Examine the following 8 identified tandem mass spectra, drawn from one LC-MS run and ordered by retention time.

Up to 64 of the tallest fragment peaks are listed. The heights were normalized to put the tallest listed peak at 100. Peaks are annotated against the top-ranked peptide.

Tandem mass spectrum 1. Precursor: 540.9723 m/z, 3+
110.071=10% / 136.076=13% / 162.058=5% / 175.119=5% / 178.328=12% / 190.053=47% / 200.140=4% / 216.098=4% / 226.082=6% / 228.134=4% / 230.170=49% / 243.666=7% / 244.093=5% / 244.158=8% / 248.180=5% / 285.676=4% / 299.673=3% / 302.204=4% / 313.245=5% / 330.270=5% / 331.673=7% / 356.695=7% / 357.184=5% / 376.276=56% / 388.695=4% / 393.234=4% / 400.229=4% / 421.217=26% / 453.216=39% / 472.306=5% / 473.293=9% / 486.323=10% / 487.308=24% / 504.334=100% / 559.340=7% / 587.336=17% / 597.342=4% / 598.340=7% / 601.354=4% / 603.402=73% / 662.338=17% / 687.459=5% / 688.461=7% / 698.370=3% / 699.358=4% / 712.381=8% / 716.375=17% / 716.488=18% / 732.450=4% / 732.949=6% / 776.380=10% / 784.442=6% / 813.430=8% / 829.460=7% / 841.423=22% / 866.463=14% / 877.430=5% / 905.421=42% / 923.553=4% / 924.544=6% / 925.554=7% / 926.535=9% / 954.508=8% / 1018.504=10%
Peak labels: 376.276 y(1); 504.334 y(2); 603.402 y(3); 302.204 y(3)(2+); 716.488 y(4); 190.053 b(1); 662.338 b(3); 331.673 b(3)(2+); 776.380 b(4); 388.695 b(4)(2+); 905.421 b(5); 453.216 b(5)(2+); 1018.504 b(6); 486.323 y(2)-H2O; 487.308 y(2)-NH3; 244.158 y(2)-NH3(2+); 598.340 b(3)-CH4SO; 712.381 b(4)-CH4SO; 841.423 b(5)-CH4SO; 954.508 b(6)-CH4SO; 162.058 a(1); 877.430 a(5); 200.140 internal VQ-CO; 216.098 internal NE-CO; 226.082 internal NE-H2O; 228.134 internal VQ; 244.093 internal NE; 472.306 internal K(+229.16)N; 473.293 internal DK(+229.16); 587.336 internal DK(+229.16)N; 601.354 internal K(+229.16)NE; 716.375 internal DK(+229.16)NE; 230.170 tag ion
Candidate sequences: {"(+42.01)-M(+15.99)DK(+229.16)NELVQK(+229.16)": "99%"}
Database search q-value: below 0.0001; Taxon: Homo sapiens; Order not fixed by the main ion series: D2-K3

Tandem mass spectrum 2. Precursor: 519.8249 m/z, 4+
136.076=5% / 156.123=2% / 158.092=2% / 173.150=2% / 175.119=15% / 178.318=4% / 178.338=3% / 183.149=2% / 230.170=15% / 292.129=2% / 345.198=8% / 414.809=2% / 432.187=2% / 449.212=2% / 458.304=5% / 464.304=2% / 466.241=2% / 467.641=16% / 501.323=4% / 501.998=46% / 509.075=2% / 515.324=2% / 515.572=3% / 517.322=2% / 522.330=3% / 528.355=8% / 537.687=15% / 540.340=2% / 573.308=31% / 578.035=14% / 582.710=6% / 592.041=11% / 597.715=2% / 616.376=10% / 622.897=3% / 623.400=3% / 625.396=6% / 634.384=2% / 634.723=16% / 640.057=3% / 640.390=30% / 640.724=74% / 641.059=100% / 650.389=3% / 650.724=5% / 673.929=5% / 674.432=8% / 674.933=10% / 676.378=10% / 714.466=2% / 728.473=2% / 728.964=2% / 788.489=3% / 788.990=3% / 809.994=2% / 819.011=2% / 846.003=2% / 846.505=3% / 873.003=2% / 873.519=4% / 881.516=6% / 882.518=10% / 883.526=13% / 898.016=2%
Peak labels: 175.119 y(1); 466.241 y(3); 676.378 y(5); 517.322 y(6)(2+); 464.304 y(7)(3+); 501.998 y(8)(3+); 540.340 y(9)(3+); 578.035 y(10)(3+); 345.198 b(1); 573.308 b(3); 522.330 b(5)(2+); 467.641 b(6)(3+); 537.687 b(8)(3+); 592.041 b(9)(3+); 634.723 b(10)(3+); 158.092 y(1)-NH3; 449.212 y(3)-NH3; 515.324 parent-H2O(4+); 515.572 parent-NH3(4+); 136.076 imm. Y; 230.170 tag ion
Candidate sequences: {"(+229.16)-DLDLK(+229.16)K(+229.16)PIYQR": "99%"}
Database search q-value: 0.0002; Taxon: Homo sapiens; Order not fixed by the main ion series: P7-I8

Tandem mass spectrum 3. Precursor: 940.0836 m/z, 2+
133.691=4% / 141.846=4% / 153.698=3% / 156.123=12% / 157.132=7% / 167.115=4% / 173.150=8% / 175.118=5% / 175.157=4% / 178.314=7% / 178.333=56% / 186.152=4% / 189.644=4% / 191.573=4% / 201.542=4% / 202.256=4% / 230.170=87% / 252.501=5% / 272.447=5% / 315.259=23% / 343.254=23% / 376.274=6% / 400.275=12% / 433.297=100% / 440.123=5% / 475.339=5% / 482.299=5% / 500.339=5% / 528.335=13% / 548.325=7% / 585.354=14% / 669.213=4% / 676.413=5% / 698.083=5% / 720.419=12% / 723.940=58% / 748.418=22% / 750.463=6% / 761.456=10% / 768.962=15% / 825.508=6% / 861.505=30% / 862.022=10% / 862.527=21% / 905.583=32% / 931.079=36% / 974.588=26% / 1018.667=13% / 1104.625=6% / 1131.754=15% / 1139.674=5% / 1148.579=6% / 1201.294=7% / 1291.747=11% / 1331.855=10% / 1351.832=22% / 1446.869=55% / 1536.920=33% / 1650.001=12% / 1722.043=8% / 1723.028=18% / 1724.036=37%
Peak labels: 376.274 y(1); 433.297 y(2); 548.325 y(3); 905.583 y(4); 1018.667 y(5); 1131.754 y(6); 1351.832 y(8); 676.413 y(8)(2+); 1536.920 y(10); 768.962 y(10)(2+); 343.254 b(1); 400.275 b(2); 528.335 b(3); 585.354 b(4); 748.418 b(5); 861.505 b(6); 974.588 b(7); 1331.855 b(8); 1446.869 b(9); 723.940 b(9)(2+); 315.259 a(1); 500.339 a(3); 720.419 a(5); 931.079 parent-H2O(2+); 230.170 tag ion
Candidate sequences: {"(+229.16)-IGQGYLIK(+229.16)DGK(+229.16)": "99%"}
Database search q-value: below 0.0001; Taxon: Homo sapiens; Order not fixed by the main ion series: none

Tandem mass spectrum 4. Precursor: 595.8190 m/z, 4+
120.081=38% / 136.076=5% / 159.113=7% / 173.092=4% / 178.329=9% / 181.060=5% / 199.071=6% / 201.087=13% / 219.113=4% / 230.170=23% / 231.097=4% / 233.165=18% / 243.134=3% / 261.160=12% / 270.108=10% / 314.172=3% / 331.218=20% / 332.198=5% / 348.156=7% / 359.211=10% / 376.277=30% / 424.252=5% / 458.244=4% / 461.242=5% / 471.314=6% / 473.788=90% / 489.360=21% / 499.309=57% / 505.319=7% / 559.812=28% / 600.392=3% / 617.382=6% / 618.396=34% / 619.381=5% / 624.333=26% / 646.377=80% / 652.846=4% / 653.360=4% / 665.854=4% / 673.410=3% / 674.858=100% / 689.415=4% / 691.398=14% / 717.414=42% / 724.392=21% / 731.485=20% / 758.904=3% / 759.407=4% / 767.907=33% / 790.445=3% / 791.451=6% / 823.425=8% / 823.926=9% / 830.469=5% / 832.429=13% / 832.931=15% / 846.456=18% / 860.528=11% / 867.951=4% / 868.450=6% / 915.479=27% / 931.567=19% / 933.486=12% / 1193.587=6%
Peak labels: 376.277 y(1); 505.319 y(2); 691.398 y(3); 424.252 y(4)(2+); 473.788 y(5)(2+); 559.812 y(7)(2+); 624.333 y(8)(2+); 674.858 y(9)(2+); 724.392 y(10)(2+); 767.907 y(11)(2+); 832.429 y(12)(2+); 867.951 y(13)(2+); 331.218 b(1); 499.309 b(3); 646.377 b(4); 717.414 b(5); 846.456 b(6); 933.486 b(7); 830.469 y(4)-NH3; 665.854 y(9)-H2O(2+); 758.904 y(11)-H2O(2+); 823.425 y(12)-H2O(2+); 915.479 b(7)-H2O; 471.314 a(3); 689.415 a(5); 173.092 internal AE-CO; 201.087 internal AE; 219.113 internal AF; 231.097 internal TE; 348.156 internal FAE; 120.081 imm. F; 230.170 tag ion; 759.407 y(11)-H2O(2+) iso1; 823.926 y(12)-H2O(2+) iso1; 832.931 y(12)(2+) iso1; 868.450 y(13)(2+) iso1
Candidate sequences: {"(+229.16)-TPAFAESVTEGDVRWEK(+229.16)": "99%"}
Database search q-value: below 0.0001; Taxon: Homo sapiens; Order not fixed by the main ion series: P2-A3, G11-D12

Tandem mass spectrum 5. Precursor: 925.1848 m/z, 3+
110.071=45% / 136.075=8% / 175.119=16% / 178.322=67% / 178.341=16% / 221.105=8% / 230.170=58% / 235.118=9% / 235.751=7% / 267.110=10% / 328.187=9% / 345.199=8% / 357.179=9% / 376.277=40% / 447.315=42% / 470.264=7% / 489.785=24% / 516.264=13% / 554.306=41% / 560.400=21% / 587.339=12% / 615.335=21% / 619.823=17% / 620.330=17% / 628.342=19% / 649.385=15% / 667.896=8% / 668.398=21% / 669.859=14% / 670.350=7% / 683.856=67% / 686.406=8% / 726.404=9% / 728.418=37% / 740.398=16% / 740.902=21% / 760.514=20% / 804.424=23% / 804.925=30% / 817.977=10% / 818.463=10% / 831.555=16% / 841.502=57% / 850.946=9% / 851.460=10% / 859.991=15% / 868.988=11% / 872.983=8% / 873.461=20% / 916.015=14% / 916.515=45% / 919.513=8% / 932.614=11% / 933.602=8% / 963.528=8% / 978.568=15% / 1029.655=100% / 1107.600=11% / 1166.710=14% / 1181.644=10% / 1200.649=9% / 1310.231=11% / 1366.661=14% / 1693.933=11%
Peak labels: 376.277 y(1); 447.315 y(2); 560.400 y(3); 760.514 y(5); 831.555 y(6); 1029.655 y(8); 1166.710 y(9); 345.199 b(1); 516.264 b(3); 615.335 b(4); 728.418 b(5); 841.502 b(6); 978.568 b(7); 489.785 b(7)(2+); 1107.600 b(8); 554.306 b(8)(2+); 619.823 b(9)(2+); 683.856 b(10)(2+); 740.398 b(11)(2+); 804.424 b(12)(2+); 587.339 a(4); 919.513 parent-NH3(3+); 235.118 internal HP; 267.110 internal HE; 357.179 internal PTAS; 470.264 internal PTASL; 110.071 imm. H; 230.170 tag ion; 620.330 b(9)(2+) iso1; 740.902 b(11)(2+) iso1; 804.925 b(12)(2+) iso1
Candidate sequences: {"(+229.16)-DGNVLLHEMQIQHPTASLIAK(+229.16)": "99%"}
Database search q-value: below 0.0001; Taxon: Homo sapiens; Order not fixed by the main ion series: G2-N3, P14-T15, S17-L18

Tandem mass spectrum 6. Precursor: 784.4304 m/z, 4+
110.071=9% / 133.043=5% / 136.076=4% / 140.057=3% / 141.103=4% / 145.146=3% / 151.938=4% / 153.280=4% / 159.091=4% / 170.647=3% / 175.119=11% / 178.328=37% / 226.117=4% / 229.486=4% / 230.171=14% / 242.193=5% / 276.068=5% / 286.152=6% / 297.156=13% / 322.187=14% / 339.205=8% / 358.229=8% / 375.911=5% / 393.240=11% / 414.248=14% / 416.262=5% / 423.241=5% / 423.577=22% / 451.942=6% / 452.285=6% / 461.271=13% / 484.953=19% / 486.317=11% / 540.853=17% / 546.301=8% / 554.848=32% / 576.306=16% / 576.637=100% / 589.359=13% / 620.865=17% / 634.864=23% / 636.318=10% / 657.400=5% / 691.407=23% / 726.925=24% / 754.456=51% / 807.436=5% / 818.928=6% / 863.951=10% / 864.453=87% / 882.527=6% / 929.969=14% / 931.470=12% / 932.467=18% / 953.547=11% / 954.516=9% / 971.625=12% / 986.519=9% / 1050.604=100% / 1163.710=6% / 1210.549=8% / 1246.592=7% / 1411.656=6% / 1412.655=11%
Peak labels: 175.119 y(1); 416.262 y(3); 657.400 y(5); 754.456 y(6); 882.527 y(7); 953.547 y(8); 1050.604 y(9); 1163.710 y(10); 971.625 b(5); 486.317 b(5)(2+); 554.848 b(6)(2+); 634.864 b(7)(2+); 423.577 b(7)(3+); 691.407 b(8)(2+); 461.271 b(8)(3+); 726.925 b(9)(2+); 484.953 b(9)(3+); 864.453 b(11)(2+); 576.637 b(11)(3+); 929.969 b(12)(2+); 986.519 b(13)(2+); 286.152 y(2)-NH3; 226.117 internal QP; 297.156 internal PAQ; 339.205 internal PQL; 452.285 internal PQLL; 110.071 imm. H; 133.043 imm. C(cam); 230.171 tag ion
Candidate sequences: {"(+229.16)-K(+229.16)IEAAHC(+57.02)LAC(+57.02)DMLIPAQPQLLQR": "99%"}
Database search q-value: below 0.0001; Taxon: Homo sapiens; Order not fixed by the main ion series: K1-A5, C10-D11, Q19-L20, L21-Q22

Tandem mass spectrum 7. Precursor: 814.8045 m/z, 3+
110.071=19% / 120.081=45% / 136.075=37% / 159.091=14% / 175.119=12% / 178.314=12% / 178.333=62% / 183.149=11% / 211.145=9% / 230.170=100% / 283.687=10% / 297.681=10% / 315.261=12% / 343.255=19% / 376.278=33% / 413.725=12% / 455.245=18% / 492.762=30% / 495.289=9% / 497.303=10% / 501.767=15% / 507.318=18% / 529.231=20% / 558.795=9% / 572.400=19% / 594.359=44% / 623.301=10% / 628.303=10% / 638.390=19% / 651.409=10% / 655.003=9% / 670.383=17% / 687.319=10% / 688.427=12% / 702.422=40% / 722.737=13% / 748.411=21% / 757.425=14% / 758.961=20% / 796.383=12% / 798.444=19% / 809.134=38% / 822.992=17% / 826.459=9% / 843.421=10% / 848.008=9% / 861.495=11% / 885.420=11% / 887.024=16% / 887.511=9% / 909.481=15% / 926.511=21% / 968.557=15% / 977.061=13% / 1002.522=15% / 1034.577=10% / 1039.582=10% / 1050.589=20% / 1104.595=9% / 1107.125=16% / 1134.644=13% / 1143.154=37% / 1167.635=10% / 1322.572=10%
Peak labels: 376.278 y(1); 507.318 y(2); 670.383 y(3); 798.444 y(4); 926.511 y(5); 1039.582 y(6); 1167.635 y(7); 848.008 y(10)(2+); 977.061 y(12)(2+); 1050.589 y(13)(2+); 343.255 b(1); 748.411 b(4); 861.495 b(5); 638.390 b(7)(2+); 702.422 b(8)(2+); 758.961 b(9)(2+); 822.992 b(10)(2+); 887.024 b(11)(2+); 968.557 b(12)(2+); 909.481 y(5)-NH3; 455.245 y(5)-NH3(2+); 315.261 a(1); 809.134 parent-NH3(3+); 120.081 imm. F; 136.075 imm. Y; 230.170 tag ion
Candidate sequences: {"(+229.16)-LFEELGK(+229.16)QIQQYMK(+229.16)": "99%"}
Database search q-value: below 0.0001; Taxon: Homo sapiens; Order not fixed by the main ion series: G6-K7

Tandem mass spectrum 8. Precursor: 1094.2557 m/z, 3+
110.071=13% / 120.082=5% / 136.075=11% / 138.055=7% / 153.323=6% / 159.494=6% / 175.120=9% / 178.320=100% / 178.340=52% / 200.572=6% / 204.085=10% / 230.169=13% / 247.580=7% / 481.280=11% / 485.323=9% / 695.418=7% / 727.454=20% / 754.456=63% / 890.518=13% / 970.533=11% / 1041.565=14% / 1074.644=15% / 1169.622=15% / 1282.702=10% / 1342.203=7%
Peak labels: 175.120 y(1); 754.456 y(6); 970.533 y(8); 1041.565 y(9); 1169.622 y(10); 1282.702 y(11); 1342.203 y(24)(2+); 485.323 b(3); 727.454 b(5); 890.518 b(6); 1074.644 b(8); 110.071 imm. H; 136.075 imm. Y; 230.169 tag ion
Candidate sequences: {"(+229.16)-ALALEYALC(+57.02)LTGDGLAHLQATDPQQLLR": "90%"}
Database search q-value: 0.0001; Taxon: Homo sapiens; Order not fixed by the main ion series: A1-A3, A7-L8, C9-H17, T21-D22, P23-L27

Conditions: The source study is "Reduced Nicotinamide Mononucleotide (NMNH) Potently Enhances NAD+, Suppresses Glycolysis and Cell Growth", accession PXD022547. Sample origin: Homo sapiens. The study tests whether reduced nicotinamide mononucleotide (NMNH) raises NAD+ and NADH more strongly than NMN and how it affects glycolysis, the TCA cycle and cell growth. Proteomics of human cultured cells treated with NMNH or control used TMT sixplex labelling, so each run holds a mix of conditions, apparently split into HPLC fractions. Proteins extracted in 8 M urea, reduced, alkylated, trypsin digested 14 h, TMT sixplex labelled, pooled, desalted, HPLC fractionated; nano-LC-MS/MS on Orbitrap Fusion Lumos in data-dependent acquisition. Experimental condition: material: cultured cells. Digestion: trypsin. Recorded with HCD fragmentation (instrument: Orbitrap Fusion Lumos).